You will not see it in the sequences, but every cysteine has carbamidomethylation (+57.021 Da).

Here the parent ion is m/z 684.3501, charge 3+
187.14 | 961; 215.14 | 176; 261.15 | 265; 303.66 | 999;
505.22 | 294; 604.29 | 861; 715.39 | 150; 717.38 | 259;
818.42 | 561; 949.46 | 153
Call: TIVQAIFEEAMTLVDENK
Probability: 0.90
PTMs: none
Formula: C90H147N21O31S
Calculated monoisotopic mass: 2050.0293 Da
Mass error: -0.4 ppm
Backbone bonds with an ion: 7 of 17
Order not shown by the fragments: T1-I2, V3-A10, D15-E16, N17-K18
Fragment ions:
ion	m/z
a2	187.14
b2	215.14
y2	261.15
y4	505.22
y5	604.29
y6	717.38
y7	818.42
y8	949.46

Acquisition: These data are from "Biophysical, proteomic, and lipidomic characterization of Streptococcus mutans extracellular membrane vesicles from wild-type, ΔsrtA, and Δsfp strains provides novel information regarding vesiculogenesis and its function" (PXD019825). organism=Streptococcus mutans serotype C. Protein digestion was performed with trypsin. Spectra from Q Exactive HF.